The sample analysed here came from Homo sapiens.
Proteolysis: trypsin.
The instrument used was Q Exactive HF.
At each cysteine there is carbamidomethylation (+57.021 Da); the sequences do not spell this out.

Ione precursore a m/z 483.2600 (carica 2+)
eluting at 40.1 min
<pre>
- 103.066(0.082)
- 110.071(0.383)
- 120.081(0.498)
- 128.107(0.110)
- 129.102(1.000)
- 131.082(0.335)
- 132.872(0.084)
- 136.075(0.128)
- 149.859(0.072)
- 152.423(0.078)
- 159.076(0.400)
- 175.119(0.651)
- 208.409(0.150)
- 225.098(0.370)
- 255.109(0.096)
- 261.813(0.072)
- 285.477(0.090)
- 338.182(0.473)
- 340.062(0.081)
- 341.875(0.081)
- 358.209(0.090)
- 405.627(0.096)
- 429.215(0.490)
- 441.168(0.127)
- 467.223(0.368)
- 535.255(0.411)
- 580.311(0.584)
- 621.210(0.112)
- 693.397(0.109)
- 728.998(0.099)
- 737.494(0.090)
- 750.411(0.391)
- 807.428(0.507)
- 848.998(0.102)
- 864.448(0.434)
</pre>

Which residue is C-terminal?
Arginine, written R.

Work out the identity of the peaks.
{"131.082": "a2", "136.075": "imm Y", "159.076": "b2", "175.119": "y1", "255.109": "b4-H2O", "338.182": "y2", "467.223": "y3", "580.311": "y4", "693.397": "y5", "750.411": "y6", "807.428": "y7", "864.448": "y8"}

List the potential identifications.
TGGGLLEYR
Assignment confidence: near certain